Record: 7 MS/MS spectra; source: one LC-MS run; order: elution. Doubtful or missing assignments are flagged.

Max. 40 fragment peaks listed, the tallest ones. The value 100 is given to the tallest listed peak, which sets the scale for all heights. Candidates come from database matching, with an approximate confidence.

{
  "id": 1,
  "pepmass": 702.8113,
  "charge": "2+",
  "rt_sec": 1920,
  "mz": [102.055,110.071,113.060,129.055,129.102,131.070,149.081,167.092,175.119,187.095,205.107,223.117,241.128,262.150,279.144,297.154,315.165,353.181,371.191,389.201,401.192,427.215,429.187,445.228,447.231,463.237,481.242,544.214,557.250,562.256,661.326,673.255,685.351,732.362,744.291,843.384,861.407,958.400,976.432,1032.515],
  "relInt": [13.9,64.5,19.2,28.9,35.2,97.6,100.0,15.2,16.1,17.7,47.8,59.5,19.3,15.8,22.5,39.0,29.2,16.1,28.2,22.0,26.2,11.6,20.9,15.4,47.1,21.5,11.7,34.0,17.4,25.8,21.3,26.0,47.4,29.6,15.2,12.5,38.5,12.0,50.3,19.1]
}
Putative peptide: AVDEEEEAVEER
Probability correct: 0.90
Mods: none | Explained intensity: 14% | Backbone bonds with an ion: 3 of 11 | Protein's organism: Homo sapiens | Order not shown by the fragments: A1-E5, E7-E11
Matched peaks:
imm. E 102.055
y1 175.119
b5 544.214
b6 673.255
y6 732.362
y7-H2O 843.384
y7 861.407

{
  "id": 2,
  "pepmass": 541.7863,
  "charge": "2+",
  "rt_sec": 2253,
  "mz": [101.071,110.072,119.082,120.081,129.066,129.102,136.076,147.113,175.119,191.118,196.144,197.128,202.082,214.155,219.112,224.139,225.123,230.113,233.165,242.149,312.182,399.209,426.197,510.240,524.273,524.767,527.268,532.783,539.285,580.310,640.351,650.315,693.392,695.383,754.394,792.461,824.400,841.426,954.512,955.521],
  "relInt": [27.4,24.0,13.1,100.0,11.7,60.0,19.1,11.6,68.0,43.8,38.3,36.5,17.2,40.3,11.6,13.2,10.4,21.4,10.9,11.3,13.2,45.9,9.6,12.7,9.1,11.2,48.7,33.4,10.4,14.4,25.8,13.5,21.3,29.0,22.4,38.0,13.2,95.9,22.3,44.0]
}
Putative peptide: QLENLYFR
Probability correct: 0.90
Mods: none | Explained intensity: 42% | Backbone bonds with an ion: 3 of 7 | Order not shown by the fragments: E3-F7
Matched peaks:
a1 101.071
imm. F 120.081
imm. Y 136.076
y1 175.119
a2 214.155
b2-H2O 224.139
b2-NH3 225.123
b2 242.149
parent-H2O++ 532.783
b5-H2O 580.310
y6-NH3 824.400
y6 841.426
y7 954.512

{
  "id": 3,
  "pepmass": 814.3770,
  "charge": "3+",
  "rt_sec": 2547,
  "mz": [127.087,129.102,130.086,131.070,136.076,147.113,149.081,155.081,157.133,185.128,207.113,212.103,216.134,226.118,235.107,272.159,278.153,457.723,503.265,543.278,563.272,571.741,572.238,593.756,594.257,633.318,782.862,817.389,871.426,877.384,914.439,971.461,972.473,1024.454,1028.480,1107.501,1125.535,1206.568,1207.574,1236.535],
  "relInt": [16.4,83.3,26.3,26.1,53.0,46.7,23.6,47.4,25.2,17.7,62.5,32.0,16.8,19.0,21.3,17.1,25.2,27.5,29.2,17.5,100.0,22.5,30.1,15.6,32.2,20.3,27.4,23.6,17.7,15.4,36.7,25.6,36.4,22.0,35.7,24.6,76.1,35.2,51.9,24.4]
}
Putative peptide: ALASGTEASSTDPGAPGGPGGAEGPMAK
Probability correct: 0.90
Mods: none | Explained intensity: 48% | Backbone bonds with an ion: 8 of 27 | Protein's organism: Homo sapiens | Order not shown by the fragments: A1-L2, A3-A15, G20-E23, G24-A27
Matched peaks:
y1-H2O 129.102
y1-NH3 130.086
y1 147.113
a2 157.133
b2 185.128
internal-PGG 212.103
internal-PGA 226.118
internal-LAS 272.159
y10++ 457.723
y5 503.265
y13++ 563.272
y9 817.389
y10 914.439
y11 971.461
y12 1028.480
y13 1125.535

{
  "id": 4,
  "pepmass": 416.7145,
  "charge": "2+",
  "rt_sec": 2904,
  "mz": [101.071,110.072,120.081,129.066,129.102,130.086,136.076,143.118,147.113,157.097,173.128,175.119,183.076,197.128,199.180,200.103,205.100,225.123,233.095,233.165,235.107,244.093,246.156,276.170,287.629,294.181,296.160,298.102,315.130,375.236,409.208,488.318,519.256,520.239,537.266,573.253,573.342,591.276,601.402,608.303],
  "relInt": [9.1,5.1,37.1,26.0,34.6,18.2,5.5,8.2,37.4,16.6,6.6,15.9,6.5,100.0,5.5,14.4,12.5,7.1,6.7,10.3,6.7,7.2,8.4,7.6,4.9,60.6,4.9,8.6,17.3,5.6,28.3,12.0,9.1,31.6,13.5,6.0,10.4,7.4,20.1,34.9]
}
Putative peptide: AQLENEK via the M+1 peak
Probability correct: 0.30
Also possible: QALEESR 0.15; QAIEESR 0.15
Matched peaks (best match):
imm. Q 101.071
y1-H2O 129.102
y1-NH3 130.086
y1 147.113
b2-NH3 183.076
b2 200.103
b3-NH3 296.160

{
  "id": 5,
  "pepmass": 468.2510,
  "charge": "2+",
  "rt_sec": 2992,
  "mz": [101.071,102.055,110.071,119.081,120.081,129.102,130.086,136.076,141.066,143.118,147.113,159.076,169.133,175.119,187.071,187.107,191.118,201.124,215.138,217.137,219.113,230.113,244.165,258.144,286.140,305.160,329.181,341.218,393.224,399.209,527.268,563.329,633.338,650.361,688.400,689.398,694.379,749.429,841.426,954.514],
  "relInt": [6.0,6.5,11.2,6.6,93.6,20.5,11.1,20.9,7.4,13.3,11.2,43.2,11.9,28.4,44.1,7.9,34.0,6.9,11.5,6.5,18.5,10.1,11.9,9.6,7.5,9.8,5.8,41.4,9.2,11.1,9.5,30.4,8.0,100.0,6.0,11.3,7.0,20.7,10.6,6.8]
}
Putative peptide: DAVSGLAFR
Probability correct: 0.99
Mods: none | Explained intensity: 63% | Backbone bonds with an ion: 5 of 8 | Protein's organism: Homo sapiens | Order not shown by the fragments: D1-A2, G5-L6, A7-F8
Matched peaks:
imm. F 120.081
a2 159.076
y1 175.119
b2 187.071
internal-VS 187.107
internal-AF-CO 191.118
internal-AF 219.113
a3 258.144
b3 286.140
y2-NH3 305.160
internal-SGLA 329.181
y3 393.224
y5 563.329
y6-NH3 633.338
y6 650.361
y7 749.429

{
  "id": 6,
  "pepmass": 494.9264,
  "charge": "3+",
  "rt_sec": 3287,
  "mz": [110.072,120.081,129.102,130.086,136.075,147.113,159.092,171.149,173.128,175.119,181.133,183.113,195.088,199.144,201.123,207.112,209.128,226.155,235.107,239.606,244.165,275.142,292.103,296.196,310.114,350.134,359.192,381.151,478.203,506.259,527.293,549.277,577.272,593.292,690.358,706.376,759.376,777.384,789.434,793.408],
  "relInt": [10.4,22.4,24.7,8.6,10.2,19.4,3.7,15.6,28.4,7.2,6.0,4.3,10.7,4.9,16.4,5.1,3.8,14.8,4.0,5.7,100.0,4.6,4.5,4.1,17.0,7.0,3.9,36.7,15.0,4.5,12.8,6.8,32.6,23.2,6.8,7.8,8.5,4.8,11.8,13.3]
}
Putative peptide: GHDAPVLSLSFDPK
Probability correct: 0.99
Mods: none | Explained intensity: 85% | Backbone bonds with an ion: 12 of 13 | Protein's organism: Homo sapiens | Order not shown by the fragments: G1-H2
Matched peaks:
imm. H 110.072
imm. F 120.081
y1-H2O 129.102
y1-NH3 130.086
y1 147.113
internal-LS-CO 173.128
internal-LS-H2O 183.113
b2 195.088
internal-LS 201.123
internal-SF-CO 207.112
y2-H2O 226.155
internal-SF 235.107
b5++ 239.606
y2 244.165
b3-H2O 292.103
b3 310.114
internal-SFD 350.134
y3 359.192
b4 381.151
b5 478.203
y4 506.259
a6 549.277
b6 577.272
y5 593.292
b7 690.358
y6 706.376
b8-H2O 759.376
b8 777.384
y7 793.408

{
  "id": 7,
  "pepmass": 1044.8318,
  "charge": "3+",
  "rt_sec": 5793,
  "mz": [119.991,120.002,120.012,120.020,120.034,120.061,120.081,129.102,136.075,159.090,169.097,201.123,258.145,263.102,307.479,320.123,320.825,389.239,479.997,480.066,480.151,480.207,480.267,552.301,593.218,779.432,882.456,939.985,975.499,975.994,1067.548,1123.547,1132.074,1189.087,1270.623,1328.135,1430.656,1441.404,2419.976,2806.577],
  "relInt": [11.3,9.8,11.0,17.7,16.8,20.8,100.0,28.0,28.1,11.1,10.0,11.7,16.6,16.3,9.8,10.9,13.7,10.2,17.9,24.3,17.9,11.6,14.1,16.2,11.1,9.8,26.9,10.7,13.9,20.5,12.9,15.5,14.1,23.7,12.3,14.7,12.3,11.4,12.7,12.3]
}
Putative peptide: AGFDSDYDQALADIRENEQSLLEYLEK
Probability correct: 0.90
Mods: none | Explained intensity: 56% | Backbone bonds with an ion: 9 of 26 | Protein's organism: Homo sapiens | Order not shown by the fragments: A1-S5, D8-Q9, A10-L11, I14-E23, L25-K27
Matched peaks:
imm. F 120.081
y1-H2O 129.102
imm. Y 136.075
internal-SL 201.123
y2-H2O 258.145
internal-FD 263.102
internal-GFD 320.123
y3 389.239
y4 552.301
b6 593.218
y14++ 882.456
y15++ 939.985
y16++ 975.499
y16++ 13C 975.994
y18++ 1067.548
y20++ 1189.087
y21++ 1270.623
y22++ 1328.135

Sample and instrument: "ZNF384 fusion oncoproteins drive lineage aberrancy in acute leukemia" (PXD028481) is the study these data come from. Source species: Homo sapiens. Sample details: extract: RIME chromatin immunoprecipitation. Enzymatic digestion was performed using trypsin. MS/MS on Q Exactive, fragmentation by HCD.